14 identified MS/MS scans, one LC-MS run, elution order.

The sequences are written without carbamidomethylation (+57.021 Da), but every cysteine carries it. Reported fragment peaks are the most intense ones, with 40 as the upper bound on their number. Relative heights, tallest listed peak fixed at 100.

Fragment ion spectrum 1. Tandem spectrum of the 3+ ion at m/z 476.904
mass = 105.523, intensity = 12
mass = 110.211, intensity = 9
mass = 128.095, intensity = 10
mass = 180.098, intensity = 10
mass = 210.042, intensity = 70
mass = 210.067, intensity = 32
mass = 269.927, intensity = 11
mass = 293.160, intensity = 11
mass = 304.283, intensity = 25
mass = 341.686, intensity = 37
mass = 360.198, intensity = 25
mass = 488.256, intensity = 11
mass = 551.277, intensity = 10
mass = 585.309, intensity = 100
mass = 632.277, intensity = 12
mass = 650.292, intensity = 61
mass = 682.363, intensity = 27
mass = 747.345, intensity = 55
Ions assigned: 360.20 is y4, 488.26 is y5 +Q, 585.31 is y6 +P, 293.16 is y6^2+, 682.36 is y7 +P, 341.69 is y7^2+, 650.29 is b5, 747.35 is b6 +P, 632.28 is b5-H2O
Rank 1: TRYNDPPPQGAGR, probability 90%
Molecular formula: C60H93N21O20
Calculated monoisotopic mass: 1427.6906 Da
Order not fixed by the main ion series: T1-D5, G10-R13

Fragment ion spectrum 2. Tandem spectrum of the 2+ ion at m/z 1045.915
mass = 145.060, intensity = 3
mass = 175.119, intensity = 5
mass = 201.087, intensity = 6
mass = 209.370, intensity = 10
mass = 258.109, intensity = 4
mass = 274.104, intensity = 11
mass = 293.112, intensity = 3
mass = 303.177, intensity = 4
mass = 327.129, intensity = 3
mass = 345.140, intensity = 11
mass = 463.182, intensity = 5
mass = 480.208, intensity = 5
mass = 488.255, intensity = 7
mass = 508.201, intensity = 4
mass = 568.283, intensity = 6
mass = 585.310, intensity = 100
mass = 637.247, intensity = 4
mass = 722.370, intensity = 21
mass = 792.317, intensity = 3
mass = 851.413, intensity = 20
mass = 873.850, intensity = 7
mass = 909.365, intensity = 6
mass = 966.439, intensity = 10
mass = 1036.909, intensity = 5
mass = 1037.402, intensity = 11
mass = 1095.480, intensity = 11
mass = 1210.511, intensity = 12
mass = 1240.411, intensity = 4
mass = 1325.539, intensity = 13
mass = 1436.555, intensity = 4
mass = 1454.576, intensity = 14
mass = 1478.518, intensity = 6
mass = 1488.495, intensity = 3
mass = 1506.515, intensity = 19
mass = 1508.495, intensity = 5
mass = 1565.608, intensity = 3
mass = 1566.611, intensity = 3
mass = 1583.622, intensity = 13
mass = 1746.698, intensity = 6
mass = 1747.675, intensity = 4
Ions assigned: 175.12 is y1 +R, 303.18 is y2 +Q, 488.26 is y4 +GQ, 585.31 is y5 +P, 722.37 is y6 +H, 851.41 is y7 +E, 966.44 is y8 +D, 1095.48 is y9 +E, 1210.51 is y10 +D, 1325.54 is y11 +D, 1454.58 is y12 +E, 1583.62 is y13 +E, 792.32 is y13^2+, 1746.70 is y14 +Y, 873.85 is y14^2+, 909.37 is y15^2+ +A, 145.06 is b2 +SG, 274.10 is b3 +E, 345.14 is b4 +A, 508.20 is b5 +Y, 637.25 is b6 +E, 1240.41 is b11, 1506.52 is b13 +EH, 568.28 is y5-NH3, 1565.61 is y13-H2O, 327.13 is b4-H2O, 1488.50 is b13-H2O, 480.21 is a5, 1478.52 is a13, 1036.91 is parent-H2O^2+, 1037.40 is parent-NH3^2+, 201.09 is internal EA, 258.11 is internal GEA, 293.11 is internal YE, 1566.61 is y13-H2O 13C
Rank 1: SGEAYEEDDEDEHPGQQR, probability 99%
Molecular formula: C83H119N25O39
Calculated monoisotopic mass: 2089.8097 Da
Order not fixed by the main ion series: S1-G2, G15-Q16

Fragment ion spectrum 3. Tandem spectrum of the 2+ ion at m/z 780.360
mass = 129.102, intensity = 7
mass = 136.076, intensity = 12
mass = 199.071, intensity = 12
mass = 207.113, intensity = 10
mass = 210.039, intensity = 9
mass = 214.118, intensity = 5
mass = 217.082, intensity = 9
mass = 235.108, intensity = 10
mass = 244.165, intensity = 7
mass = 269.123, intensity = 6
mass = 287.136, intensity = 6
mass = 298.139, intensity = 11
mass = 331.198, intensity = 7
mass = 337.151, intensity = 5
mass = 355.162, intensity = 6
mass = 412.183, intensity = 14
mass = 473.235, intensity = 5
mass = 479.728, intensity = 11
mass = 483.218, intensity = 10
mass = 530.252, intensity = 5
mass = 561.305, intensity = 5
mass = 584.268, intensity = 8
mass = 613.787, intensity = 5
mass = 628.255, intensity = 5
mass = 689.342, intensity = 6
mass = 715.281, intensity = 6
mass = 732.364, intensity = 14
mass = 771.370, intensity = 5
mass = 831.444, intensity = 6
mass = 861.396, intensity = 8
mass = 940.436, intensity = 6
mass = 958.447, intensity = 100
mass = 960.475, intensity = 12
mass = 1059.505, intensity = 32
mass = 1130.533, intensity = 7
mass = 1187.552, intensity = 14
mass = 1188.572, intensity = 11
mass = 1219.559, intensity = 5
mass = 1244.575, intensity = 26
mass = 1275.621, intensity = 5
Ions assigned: 244.17 is y2 +PK, 331.20 is y3 +S, 689.34 is y6 +QTE, 861.40 is y8 +GD, 958.45 is y9 +P, 479.73 is y9^2+, 1059.51 is y10 +T, 530.25 is y10^2+, 1130.53 is y11 +A, 1187.55 is y12 +G, 1244.58 is y13 +G, 217.08 is b2 +ES, 129.10 is y1-H2O, 940.44 is y9-H2O, 613.79 is y13-H2O^2+, 199.07 is b2-H2O, 298.14 is b3-H2O, 355.16 is b4-H2O, 412.18 is b5-H2O, 483.22 is b6-H2O, 584.27 is b7-H2O, 214.12 is internal VGG, 287.14 is internal GGAT, 628.26 is internal PGDQTE
Rank 1: ESVGGATPGDQTESPK, probability 99%
Molecular formula: C63H102N18O28
Calculated monoisotopic mass: 1558.7111 Da
Order not fixed by the main ion series: E1-S2, G9-D10, Q11-E13, P15-K16

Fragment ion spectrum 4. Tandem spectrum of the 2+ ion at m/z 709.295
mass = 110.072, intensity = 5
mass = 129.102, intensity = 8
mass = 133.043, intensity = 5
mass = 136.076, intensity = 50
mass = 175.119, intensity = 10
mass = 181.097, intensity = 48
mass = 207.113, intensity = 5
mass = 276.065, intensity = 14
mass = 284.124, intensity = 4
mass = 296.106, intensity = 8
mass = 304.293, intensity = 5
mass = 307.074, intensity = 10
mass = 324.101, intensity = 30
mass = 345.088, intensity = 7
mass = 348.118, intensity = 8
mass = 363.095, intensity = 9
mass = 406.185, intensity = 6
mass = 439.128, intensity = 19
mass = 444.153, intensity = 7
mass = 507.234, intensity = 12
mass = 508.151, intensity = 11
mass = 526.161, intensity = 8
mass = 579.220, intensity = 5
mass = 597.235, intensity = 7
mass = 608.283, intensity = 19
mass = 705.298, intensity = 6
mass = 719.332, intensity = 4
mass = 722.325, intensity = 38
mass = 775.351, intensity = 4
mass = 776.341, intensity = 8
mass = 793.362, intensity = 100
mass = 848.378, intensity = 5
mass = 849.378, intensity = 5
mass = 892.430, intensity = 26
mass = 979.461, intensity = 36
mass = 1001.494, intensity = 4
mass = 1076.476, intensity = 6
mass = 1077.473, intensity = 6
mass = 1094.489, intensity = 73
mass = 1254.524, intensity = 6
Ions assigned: 175.12 is y1 +R, 406.19 is y3 +CA, 507.23 is y4 +T, 608.28 is y5 +T, 722.33 is y6 +N, 793.36 is y7 +A, 892.43 is y8 +V, 979.46 is y9 +S, 1094.49 is y10 +D, 1254.52 is y11 +C, 324.10 is b2 +YC, 439.13 is b3 +D, 526.16 is b4 +S, 705.30 is y6-NH3, 775.35 is y7-H2O, 776.34 is y7-NH3, 1076.48 is y10-H2O, 508.15 is b4-H2O, 296.11 is a2, 276.07 is internal CD, 345.09 is internal CDS-H2O, 363.10 is internal CDS, 133.04 is immonium C(cam), 136.08 is immonium Y, 1077.47 is y10-H2O 13C
Rank 1: YCDSVANTTCAR, probability 99%
Molecular formula: C55H88N18O22S2
Calculated monoisotopic mass: 1416.5762 Da
Order not fixed by the main ion series: C10-A11

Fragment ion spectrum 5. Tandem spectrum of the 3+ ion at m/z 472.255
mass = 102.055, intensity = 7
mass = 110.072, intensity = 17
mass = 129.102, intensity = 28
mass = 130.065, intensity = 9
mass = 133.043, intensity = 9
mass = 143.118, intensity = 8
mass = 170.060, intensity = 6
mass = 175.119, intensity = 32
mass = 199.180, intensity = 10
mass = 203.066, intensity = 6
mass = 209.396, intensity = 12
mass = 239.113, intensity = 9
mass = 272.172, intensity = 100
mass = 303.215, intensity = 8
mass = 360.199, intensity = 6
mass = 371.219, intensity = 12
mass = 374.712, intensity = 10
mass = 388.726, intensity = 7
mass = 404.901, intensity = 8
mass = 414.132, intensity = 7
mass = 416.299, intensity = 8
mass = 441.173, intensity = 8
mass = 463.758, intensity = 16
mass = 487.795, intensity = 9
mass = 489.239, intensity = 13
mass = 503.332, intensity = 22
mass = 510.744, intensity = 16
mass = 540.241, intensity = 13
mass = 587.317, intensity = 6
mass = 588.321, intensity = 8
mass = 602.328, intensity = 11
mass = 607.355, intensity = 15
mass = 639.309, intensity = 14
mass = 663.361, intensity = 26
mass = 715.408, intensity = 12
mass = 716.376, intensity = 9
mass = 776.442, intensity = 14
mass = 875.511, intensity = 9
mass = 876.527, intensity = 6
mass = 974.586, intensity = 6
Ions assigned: 175.12 is y1 +R, 303.22 is y2 +K, 416.30 is y3 +L, 503.33 is y4 +S, 663.36 is y5 +C, 776.44 is y6 +L, 388.73 is y6^2+, 875.51 is y7 +V, 974.59 is y8 +V, 487.80 is y8^2+, 371.22 is y9^3+ +H, 404.90 is y10^3+ +T, 203.07 is b2 +SD, 441.17 is b4 +TH, 540.24 is b5 +V, 639.31 is b6 +V, 110.07 is immonium H, 133.04 is immonium C(cam)
Rank 1: SDTHVVLCSLKR, probability 99%
Molecular formula: C59H103N19O19S
Calculated monoisotopic mass: 1413.7398 Da
Order not fixed by the main ion series: S1-D2

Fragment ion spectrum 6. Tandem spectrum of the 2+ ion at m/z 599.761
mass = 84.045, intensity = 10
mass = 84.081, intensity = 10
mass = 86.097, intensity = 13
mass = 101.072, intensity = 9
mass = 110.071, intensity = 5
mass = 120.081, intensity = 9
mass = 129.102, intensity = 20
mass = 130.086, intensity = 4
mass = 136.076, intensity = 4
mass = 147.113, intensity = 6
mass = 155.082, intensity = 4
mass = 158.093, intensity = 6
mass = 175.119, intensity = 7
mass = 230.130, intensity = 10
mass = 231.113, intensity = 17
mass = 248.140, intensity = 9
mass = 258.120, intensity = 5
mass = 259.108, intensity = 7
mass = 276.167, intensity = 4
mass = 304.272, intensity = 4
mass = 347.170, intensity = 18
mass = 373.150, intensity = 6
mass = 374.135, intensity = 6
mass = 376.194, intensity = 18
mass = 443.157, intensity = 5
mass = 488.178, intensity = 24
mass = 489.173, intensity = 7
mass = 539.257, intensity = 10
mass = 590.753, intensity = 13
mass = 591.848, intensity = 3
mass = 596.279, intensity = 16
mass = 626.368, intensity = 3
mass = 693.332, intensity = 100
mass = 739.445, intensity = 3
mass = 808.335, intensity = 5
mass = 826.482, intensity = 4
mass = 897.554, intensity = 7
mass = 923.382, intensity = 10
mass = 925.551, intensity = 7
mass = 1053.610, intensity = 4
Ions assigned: 175.12 is y1 +R, 376.19 is y4 +GGS, 539.26 is y5 +Y, 596.28 is y6 +G, 693.33 is y7 +P, 347.17 is y7^2+, 923.38 is y9 +DD, 158.09 is y1-NH3, 259.11 is b2-NH3, 373.15 is b3-H2O, 374.14 is b3-NH3, 488.18 is b4-H2O, 101.07 is a1, 248.14 is a2, 590.75 is parent-H2O^2+, 155.08 is internal PG, 84.05 is immonium Q-NH3, 120.08 is immonium F, 136.08 is immonium Y
Rank 1: QFDDPGYGGSR, probability 99%
Molecular formula: C51H71N15O19
Calculated monoisotopic mass: 1197.5051 Da
Order not fixed by the main ion series: Q1-F2, G8-S10
Probable co-eluting peptide: LRGEGILSVQK, 2+, precursor 600.36. Ions: 147.11 is y1, 739.45 is b7, 826.48 is b8, 925.55 is b9, 1053.61 is b10

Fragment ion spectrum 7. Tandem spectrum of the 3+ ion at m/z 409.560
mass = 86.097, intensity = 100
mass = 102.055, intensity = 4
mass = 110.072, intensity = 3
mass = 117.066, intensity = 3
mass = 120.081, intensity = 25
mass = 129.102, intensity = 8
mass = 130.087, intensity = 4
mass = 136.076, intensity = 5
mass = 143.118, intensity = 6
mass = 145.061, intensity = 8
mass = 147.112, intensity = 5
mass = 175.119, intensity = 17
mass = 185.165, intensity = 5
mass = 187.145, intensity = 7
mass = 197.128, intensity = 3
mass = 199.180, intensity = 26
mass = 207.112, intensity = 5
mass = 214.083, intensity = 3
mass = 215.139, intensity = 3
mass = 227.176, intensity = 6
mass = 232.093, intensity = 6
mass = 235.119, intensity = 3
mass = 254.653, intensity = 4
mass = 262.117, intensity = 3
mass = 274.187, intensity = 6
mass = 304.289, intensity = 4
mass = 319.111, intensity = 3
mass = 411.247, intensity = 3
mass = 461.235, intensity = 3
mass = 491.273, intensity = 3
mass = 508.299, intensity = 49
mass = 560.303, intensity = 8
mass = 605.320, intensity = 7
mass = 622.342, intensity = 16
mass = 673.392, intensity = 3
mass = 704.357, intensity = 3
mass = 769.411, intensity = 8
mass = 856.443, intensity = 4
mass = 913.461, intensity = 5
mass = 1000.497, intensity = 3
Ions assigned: 175.12 is y1 +R, 274.19 is y2 +V, 411.25 is y3 +H, 508.30 is y4 +P, 254.65 is y4^2+, 622.34 is y5 +N, 769.41 is y6 +F, 856.44 is y7 +S, 913.46 is y8 +G, 1000.50 is y9 +S, 227.18 is b2 +IL, 491.27 is y4-NH3, 199.18 is a2, 117.07 is internal SG-CO, 145.06 is internal SG, 214.08 is internal SGS-H2O, 232.09 is internal SGS, 235.12 is internal PH, 262.12 is internal FN, 86.10 is immonium L/I, 110.07 is immonium H, 120.08 is immonium F
Rank 1: ILSGSFNPHVR, probability 99%
Molecular formula: C55H87N17O15
Calculated monoisotopic mass: 1225.6568 Da
Order not fixed by the main ion series: none

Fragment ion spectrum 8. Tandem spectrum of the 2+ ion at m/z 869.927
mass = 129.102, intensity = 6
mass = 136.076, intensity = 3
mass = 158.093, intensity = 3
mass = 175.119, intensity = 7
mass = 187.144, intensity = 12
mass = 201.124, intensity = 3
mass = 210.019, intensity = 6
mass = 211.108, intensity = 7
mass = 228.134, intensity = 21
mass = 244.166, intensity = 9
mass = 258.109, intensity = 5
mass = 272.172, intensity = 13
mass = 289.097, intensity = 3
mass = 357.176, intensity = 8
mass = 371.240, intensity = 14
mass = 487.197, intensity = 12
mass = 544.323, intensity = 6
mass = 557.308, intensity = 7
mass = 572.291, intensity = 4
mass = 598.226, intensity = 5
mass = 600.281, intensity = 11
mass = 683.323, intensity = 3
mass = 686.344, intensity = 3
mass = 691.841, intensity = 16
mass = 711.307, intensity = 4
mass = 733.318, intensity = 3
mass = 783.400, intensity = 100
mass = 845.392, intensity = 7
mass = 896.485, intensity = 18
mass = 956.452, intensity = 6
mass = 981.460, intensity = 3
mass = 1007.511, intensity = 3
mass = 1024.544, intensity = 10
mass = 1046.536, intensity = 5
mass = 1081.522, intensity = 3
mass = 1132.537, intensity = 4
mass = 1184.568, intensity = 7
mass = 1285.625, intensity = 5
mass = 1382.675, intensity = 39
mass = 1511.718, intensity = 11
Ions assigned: 175.12 is y1 +R, 272.17 is y2 +P, 371.24 is y3 +V, 557.31 is y5 +AD, 686.34 is y6 +E, 783.40 is y7 +P, 896.49 is y8 +I, 1024.54 is y9 +Q, 1184.57 is y10 +C, 1285.63 is y11 +T, 1382.68 is y12 +P, 691.84 is y12^2+, 1511.72 is y13 +E, 228.13 is b2 +VQ, 357.18 is b3 +E, 956.45 is b8, 158.09 is y1-NH3, 1007.51 is y9-NH3, 683.32 is y12-NH3^2+, 211.11 is b2-NH3, 258.11 is internal QE, 289.10 is internal CQ, 487.20 is internal PTCQ, 600.28 is internal PTCQI
Rank 1: VQEPTCQIPEADVPR, probability 99%
Molecular formula: C73H119N21O26S
Calculated monoisotopic mass: 1737.8356 Da
Order not fixed by the main ion series: V1-Q2, A11-D12

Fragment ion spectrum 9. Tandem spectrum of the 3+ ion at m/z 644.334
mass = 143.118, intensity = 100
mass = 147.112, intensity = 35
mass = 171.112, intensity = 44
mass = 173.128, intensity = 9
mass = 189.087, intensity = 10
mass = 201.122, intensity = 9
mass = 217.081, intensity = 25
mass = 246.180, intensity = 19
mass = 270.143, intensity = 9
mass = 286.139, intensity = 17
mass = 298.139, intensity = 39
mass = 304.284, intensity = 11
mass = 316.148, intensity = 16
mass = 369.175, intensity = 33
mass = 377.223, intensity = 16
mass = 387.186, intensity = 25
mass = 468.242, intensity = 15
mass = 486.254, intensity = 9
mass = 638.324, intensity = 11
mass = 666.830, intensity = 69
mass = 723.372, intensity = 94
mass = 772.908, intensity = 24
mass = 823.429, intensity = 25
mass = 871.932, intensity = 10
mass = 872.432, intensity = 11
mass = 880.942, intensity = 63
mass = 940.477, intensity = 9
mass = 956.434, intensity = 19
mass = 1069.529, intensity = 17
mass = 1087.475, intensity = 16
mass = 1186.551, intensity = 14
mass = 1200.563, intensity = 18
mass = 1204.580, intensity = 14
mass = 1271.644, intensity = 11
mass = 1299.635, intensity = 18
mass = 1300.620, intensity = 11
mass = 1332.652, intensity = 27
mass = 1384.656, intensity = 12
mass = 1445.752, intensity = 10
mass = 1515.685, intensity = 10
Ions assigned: 147.11 is y1 +K, 246.18 is y2 +V, 377.22 is y3 +M, 638.32 is y11^2+, 1332.65 is y12 +G, 666.83 is y12^2+, 723.37 is y13^2+ +L, 772.91 is y14^2+ +V, 823.43 is y15^2+ +T, 880.94 is y16^2+ +D, 171.11 is b2 +AV, 286.14 is b3 +D, 387.19 is b4 +T, 486.25 is b5 +V, 871.93 is y16-H2O^2+, 872.43 is y16-NH3^2+, 369.18 is b4-H2O, 468.24 is b5-H2O, 143.12 is a2, 173.13 is internal TV-CO, 189.09 is internal DT-CO, 201.12 is internal TV, 217.08 is internal DT, 298.14 is internal VDT-H2O, 316.15 is internal VDT
Rank 1: AVDTVLGANAERVEEMVK, probability 99%
Molecular formula: C81H139N23O29S
Calculated monoisotopic mass: 1929.9830 Da
Order not fixed by the main ion series: A1-V2, A8-E15

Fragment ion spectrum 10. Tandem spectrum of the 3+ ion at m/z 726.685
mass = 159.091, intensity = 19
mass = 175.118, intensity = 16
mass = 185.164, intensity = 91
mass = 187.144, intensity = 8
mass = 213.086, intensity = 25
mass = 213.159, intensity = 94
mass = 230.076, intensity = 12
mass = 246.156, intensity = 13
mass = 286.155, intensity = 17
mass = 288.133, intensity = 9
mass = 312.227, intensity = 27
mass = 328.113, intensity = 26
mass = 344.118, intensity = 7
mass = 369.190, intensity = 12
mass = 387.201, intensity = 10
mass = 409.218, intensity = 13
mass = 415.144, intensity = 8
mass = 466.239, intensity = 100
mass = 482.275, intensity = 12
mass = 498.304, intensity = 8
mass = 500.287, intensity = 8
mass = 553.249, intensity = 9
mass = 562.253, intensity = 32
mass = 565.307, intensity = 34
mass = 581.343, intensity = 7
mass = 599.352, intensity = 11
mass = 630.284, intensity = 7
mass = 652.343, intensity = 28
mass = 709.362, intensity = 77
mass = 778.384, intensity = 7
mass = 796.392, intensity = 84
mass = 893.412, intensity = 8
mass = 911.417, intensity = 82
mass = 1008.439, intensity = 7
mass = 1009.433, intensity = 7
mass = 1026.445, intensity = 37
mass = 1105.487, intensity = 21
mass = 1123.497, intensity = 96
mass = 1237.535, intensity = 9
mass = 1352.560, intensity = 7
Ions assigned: 175.12 is y1 +R, 246.16 is y2 +A, 409.22 is y3 +Y, 466.24 is y4 +G, 565.31 is y5 +V, 652.34 is y6 +S, 709.36 is y7 +G, 796.39 is y8 +S, 911.42 is y9 +D, 1026.45 is y10 +D, 1123.50 is y11 +P, 562.25 is y11^2+, 1237.54 is y12 +N, 1352.56 is y13 +D, 213.16 is b2 +VI, 312.23 is b3 +V, 498.30 is b4 +W, 599.35 is b5 +T, 778.38 is y8-H2O, 893.41 is y9-H2O, 1008.44 is y10-H2O, 1105.49 is y11-H2O, 553.25 is y11-H2O^2+, 581.34 is b5-H2O, 185.16 is a2, 213.09 is internal PD, 230.08 is internal ND, 286.16 is internal VW, 288.13 is internal WT, 328.11 is internal PDD, 344.12 is internal NDN, 369.19 is internal VWT-H2O, 387.20 is internal VWT, 415.14 is internal PDDS, 500.29 is internal IVWT, 159.09 is immonium W
Rank 1: VIVWTLNDNPDDSGSVGYAR, probability 99%
Molecular formula: C95H144N26O33
Calculated monoisotopic mass: 2177.0389 Da
Order not fixed by the main ion series: V1-I2, L6-N7

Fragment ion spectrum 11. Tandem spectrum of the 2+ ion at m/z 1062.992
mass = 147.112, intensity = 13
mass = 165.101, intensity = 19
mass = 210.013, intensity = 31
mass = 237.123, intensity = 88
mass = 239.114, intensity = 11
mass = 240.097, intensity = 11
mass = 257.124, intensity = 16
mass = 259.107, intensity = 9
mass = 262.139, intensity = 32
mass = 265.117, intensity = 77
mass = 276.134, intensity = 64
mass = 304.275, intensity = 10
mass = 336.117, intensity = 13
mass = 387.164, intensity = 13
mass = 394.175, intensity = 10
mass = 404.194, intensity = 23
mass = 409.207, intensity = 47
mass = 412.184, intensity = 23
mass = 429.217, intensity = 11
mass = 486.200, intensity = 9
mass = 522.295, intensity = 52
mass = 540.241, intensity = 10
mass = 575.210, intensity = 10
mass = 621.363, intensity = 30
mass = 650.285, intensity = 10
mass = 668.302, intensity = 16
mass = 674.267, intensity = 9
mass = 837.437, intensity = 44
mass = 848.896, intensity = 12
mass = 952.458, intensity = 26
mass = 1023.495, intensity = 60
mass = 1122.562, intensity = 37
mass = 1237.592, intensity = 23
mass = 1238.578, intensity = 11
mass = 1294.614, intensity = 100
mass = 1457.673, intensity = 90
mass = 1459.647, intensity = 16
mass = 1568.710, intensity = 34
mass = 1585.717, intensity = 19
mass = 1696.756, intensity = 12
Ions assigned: 147.11 is y1 +K, 262.14 is y2 +D, 409.21 is y3 +F, 522.30 is y4 +L, 621.36 is y5 +V, 837.44 is y7 +SE, 952.46 is y8 +D, 1023.50 is y9 +A, 1122.56 is y10 +V, 1237.59 is y11 +D, 1294.61 is y12 +G, 1457.67 is y13 +Y, 265.12 is b2 +TY, 412.18 is b3 +F, 540.24 is b4 +Q, 668.30 is b5 +Q, 1568.71 is y14-NH3, 1696.76 is y15-NH3, 394.18 is b3-H2O, 650.29 is b5-H2O, 237.12 is a2, 257.12 is internal QQ, 276.13 is internal FQ, 336.12 is internal YGD, 404.19 is internal FQQ
Rank 1: TYFQQYGDVADSEVLFDK, probability 99%
Molecular formula: C97H137N21O33
Calculated monoisotopic mass: 2123.9688 Da
Order not fixed by the main ion series: T1-Y2, S12-E13

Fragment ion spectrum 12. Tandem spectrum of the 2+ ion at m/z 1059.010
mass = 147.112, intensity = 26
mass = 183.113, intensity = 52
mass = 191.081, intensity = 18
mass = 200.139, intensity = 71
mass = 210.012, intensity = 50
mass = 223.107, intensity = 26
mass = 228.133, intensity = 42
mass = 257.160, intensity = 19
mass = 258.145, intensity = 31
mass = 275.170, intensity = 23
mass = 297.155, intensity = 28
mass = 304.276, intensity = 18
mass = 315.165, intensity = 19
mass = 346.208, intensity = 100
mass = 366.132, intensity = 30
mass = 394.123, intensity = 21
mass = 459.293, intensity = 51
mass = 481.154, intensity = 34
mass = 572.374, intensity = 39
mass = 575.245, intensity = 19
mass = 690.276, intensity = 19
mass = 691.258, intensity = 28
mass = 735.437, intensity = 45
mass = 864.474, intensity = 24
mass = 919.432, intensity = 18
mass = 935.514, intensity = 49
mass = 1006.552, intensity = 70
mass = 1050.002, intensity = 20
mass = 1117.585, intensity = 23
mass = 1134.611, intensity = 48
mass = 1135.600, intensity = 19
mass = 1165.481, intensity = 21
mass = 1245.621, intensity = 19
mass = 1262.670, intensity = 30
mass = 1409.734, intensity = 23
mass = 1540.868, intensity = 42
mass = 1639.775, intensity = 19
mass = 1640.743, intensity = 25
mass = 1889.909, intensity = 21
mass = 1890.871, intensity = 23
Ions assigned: 147.11 is y1 +K, 275.17 is y2 +Q, 346.21 is y3 +A, 459.29 is y4 +I, 572.37 is y5 +L, 735.44 is y6 +Y, 864.47 is y7 +E, 935.51 is y8 +A, 1006.55 is y9 +A, 1134.61 is y10 +Q, 1262.67 is y11 +Q, 1409.73 is y12 +F, 1639.78 is y14 +DD, 228.13 is b2 +QV, 315.17 is b3 +S, 257.16 is y2-H2O, 258.15 is y2-NH3, 1117.59 is y10-NH3, 297.16 is b3-H2O, 575.25 is b5-H2O, 690.28 is b6-H2O, 691.26 is b6-NH3, 1165.48 is b10-NH3, 200.14 is a2, 1050.00 is parent-H2O^2+, 394.12 is internal YDD, 481.15 is internal SYDD
Rank 1: QVSYDDFQQAAEYLIAQK, probability 99%
Molecular formula: C95H141N23O32
Calculated monoisotopic mass: 2116.0113 Da
Order not fixed by the main ion series: Q1-V2

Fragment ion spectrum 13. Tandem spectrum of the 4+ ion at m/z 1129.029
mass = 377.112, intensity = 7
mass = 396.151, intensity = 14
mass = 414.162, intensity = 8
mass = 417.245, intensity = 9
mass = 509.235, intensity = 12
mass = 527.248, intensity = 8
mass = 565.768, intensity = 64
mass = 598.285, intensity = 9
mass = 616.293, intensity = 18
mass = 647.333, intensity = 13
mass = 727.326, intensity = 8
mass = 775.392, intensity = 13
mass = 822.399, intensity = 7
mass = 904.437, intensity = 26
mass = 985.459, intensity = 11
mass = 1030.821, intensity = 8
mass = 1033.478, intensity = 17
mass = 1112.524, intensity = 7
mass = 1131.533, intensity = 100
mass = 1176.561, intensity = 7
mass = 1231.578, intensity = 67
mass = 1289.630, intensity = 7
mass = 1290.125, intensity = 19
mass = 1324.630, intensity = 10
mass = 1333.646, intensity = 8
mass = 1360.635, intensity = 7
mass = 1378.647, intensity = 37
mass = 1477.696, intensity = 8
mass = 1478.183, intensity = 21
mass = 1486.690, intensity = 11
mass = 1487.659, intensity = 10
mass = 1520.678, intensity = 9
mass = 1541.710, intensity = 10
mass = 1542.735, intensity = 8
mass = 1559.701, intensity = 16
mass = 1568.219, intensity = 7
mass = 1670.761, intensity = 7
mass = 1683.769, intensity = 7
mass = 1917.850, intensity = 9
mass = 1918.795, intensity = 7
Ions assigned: 417.25 is y3 +LER, 647.33 is y5 +TE, 775.39 is y6 +Q, 904.44 is y7 +E, 1033.48 is y8 +E, 565.77 is y9^2+ +P, 1231.58 is y10 +T, 616.29 is y10^2+, 1378.65 is y11 +F, 1541.71 is y12 +Y, 1670.76 is y13 +E, 1486.69 is b26^2+, 1568.22 is b27^2+ +Y, 1112.52 is y9-H2O, 1360.64 is y11-H2O, 414.16 is b4-NH3, 527.25 is b5-NH3, 598.29 is b6-NH3, 727.33 is b7-NH3, 1333.65 is b12-H2O, 1520.68 is b14-NH3, 1176.56 is b21-NH3^2+, 1289.63 is b23-H2O^2+, 1290.13 is b23-NH3^2+, 1477.70 is b26-H2O^2+, 1478.18 is b26-NH3^2+, 1683.77 is b29-NH3^2+, 377.11 is internal SCE, 396.15 is internal EEH, 509.24 is internal EHLE
Rank 1: QNSTLAELVEEHDAPILEHLENISCEYFTPEEQTELER, probability 90%
Molecular formula: C194H298N50O72S
Calculated monoisotopic mass: 4512.0915 Da
Order not fixed by the main ion series: Q1-C25, T34-E35, L36-R38

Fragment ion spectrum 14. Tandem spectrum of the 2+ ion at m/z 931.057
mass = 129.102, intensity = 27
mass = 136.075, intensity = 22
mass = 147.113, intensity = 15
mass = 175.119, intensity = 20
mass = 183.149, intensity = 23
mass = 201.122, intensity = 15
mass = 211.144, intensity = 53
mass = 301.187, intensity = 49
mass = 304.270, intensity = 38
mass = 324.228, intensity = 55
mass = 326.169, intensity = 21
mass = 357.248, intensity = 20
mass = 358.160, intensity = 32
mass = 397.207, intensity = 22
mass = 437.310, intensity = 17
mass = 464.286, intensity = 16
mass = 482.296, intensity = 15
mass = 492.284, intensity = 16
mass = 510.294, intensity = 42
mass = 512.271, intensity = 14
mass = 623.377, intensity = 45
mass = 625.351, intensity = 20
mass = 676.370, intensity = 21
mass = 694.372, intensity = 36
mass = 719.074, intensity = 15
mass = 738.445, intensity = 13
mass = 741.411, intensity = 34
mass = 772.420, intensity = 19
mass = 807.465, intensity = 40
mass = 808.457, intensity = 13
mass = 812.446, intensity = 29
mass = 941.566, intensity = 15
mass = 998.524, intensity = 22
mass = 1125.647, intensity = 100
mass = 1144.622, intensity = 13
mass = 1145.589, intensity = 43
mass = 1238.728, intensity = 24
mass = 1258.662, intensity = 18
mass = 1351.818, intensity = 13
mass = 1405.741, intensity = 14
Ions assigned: 147.11 is y1 +K, 301.19 is y3 +PG, 1125.65 is y11, 1238.73 is y12 +I, 1351.82 is y13 +I, 397.21 is b4, 510.29 is b5 +L, 623.38 is b6 +I, 129.10 is y1-H2O, 492.28 is b5-H2O, 482.30 is a5, 324.23 is internal LPL, 326.17 is internal DLP, 437.31 is internal LPLI, 512.27 is internal PVESV, 625.35 is internal PVESVL
Rank 1: ADLPLIIPVESVLSIPGK, probability 90%
Molecular formula: C87H149N19O25
Calculated monoisotopic mass: 1860.0972 Da
Order not fixed by the main ion series: A1-P4, P8-I15, P16-G17

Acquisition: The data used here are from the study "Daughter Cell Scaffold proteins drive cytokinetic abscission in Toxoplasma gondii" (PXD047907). Sample origin: Toxoplasma gondii GT1. The study characterises Daughter Cell Scaffold proteins (DCS1, DCS2, PP2A-B2/DCS3) needed for cytokinetic abscission in Toxoplasma gondii tachyzoites. HA-tagged auxin-degradable strains and the parental Tir1 strain were used in anti-HA co-immunoprecipitations, with input and bound fractions analysed by mass spectrometry to find interacting partners. Conditions of this sample: material: tachyzoites. Digestion enzyme: trypsin. Which instrument? Q Exactive.